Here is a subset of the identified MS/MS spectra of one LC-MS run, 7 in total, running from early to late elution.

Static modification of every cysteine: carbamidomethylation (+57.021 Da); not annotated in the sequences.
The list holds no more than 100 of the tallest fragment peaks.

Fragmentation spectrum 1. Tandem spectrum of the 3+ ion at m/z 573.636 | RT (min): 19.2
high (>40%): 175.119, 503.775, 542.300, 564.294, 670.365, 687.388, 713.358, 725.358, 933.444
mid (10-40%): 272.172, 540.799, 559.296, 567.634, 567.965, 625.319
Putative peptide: LRAEGGEYGVTTGRPR
Conf.: 0.90
Mods: none
Calculated mass: 1717.8860 Da
Ion assignments: 175.119 (y1) | 272.172 (y2) | 503.775 (y9++) | 559.296 (y10-H2O++) | 567.634 (precursor-H2O+++) | 567.965 (precursor-NH3+++) | 625.319 (y12++) | 670.365 (y6-NH3) | 687.388 (y6) | 713.358 (b7) | 725.358 (y14++) | 933.444 (b9)

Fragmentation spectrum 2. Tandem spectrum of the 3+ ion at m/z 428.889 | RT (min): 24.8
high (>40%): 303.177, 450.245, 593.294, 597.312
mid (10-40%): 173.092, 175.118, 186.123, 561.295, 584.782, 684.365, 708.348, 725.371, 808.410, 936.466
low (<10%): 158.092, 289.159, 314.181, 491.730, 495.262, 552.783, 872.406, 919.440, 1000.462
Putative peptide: VGKQM(ox)QFFGAR
Conf.: 0.99
Mods: oxidation on M5
Calculated mass: 1283.6445 Da
Ion assignments: 158.092 (y1-NH3) | 175.118 (y1) | 186.123 (internal GK) | 303.177 (y3) | 314.181 (internal GKQ) | 450.245 (y4) | 561.295 (y10-CH4SO++) | 584.782 (y10-NH3++) | 593.294 (y10++) | 597.312 (y5) | 708.348 (y6-NH3) | 725.371 (y6) | 808.410 (y7-CH4SO) | 872.406 (y7) | 936.466 (y8-CH4SO) | 1000.462 (y8)

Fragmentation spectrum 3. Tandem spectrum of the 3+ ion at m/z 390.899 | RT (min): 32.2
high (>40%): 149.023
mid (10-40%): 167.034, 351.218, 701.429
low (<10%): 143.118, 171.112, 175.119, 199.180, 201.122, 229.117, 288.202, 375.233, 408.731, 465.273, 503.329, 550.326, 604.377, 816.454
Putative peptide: AGIIDPTKVTR
Conf.: 0.99
Mods: none
Calculated mass: 1169.6768 Da
Ion assignments: 175.119 (y1) | 351.218 (y6++) | 375.233 (y3) | 408.731 (y7++) | 465.273 (y8++) | 503.329 (y4) | 550.326 (y10++) | 604.377 (y5) | 701.429 (y6) | 816.454 (y7)

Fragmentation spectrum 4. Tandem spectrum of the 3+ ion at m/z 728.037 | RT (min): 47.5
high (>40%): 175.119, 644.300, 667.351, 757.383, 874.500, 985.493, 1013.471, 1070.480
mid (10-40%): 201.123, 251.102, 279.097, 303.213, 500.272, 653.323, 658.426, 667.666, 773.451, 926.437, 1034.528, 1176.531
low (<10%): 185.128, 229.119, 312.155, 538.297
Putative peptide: RQETEILDYCTDLIEKR
Conf.: 0.90
Mods: only the fixed ones
Calculated mass: 2181.0736 Da
Ion assignments: 175.119 (y1) | 201.123 (internal LD-CO) | 229.119 (internal LD) | 251.102 (internal DY-CO) | 279.097 (internal DY) | 303.213 (y2) | 644.300 (b5) | 658.426 (y5) | 757.383 (b6) | 773.451 (y6) | 874.500 (y7) | 985.493 (b8) | 1034.528 (y8)

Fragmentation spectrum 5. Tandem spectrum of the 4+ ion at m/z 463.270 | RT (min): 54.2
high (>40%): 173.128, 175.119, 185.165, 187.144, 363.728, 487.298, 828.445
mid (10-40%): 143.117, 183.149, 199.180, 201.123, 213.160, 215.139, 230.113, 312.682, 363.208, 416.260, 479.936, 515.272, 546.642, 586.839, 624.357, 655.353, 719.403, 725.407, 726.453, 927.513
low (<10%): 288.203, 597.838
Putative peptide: LVSLKDGPIVGFHAIGAR
Conf.: 0.99
Mods: none
Calculated mass: 1849.0574 Da
Ion assignments: 173.128 (internal SL-CO) | 175.119 (y1) | 185.165 (a2) | 201.123 (internal SL) | 213.160 (b2) | 312.682 (y6++) | 416.260 (y4) | 479.936 (y14+++) | 487.298 (y5) | 546.642 (y16+++) | 597.838 (y12++) | 624.357 (y6) | 655.353 (y13++) | 719.403 (y14++) | 828.445 (y8) | 927.513 (y9)

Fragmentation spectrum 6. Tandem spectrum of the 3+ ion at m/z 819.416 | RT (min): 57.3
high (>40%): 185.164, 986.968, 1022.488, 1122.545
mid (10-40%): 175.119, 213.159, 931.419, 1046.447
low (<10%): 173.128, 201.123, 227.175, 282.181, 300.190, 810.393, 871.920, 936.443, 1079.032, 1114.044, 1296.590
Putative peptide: LVSLATEQAERLVDEANNEAQR
Conf.: 0.90
Mods: none
Calculated mass: 2455.2303 Da
Ion assignments: 173.128 (internal SL-CO) | 175.119 (y1) | 185.164 (a2) | 201.123 (internal SL) | 213.159 (b2) | 282.181 (b3-H2O) | 300.190 (b3) | 871.920 (y15++) | 931.419 (y8) | 936.443 (y16++) | 986.968 (y17++) | 1022.488 (y18++) | 1046.447 (y9) | 1079.032 (y19++) | 1122.545 (y20++)

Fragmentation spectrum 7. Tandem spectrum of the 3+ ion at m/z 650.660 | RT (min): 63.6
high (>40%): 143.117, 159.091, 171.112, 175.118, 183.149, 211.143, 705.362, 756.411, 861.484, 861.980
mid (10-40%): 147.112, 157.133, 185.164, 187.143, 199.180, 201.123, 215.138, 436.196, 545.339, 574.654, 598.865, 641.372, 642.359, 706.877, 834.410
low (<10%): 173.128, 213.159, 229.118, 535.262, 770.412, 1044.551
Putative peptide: AVETSM(ox)GLTPLEGLVM(ox)GGR
Conf.: 0.90
Mods: oxidation on M6 and oxidation on M16
Calculated mass: 1948.9598 Da
Ion assignments: 143.117 (a2) | 171.112 (b2) | 175.118 (y1) | 436.196 (y4) | 535.262 (y5) | 641.372 (y7-CH4SO) | 705.362 (y7) | 770.412 (y8-CH4SO) | 834.410 (y8) | 1044.551 (y10)

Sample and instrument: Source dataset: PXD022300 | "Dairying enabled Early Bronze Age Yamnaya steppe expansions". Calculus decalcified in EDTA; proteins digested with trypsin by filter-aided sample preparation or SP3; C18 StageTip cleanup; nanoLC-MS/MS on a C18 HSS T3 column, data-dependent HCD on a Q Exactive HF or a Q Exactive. Protease used: trypsin. Measurements were performed with Q Exactive HF as the instrument.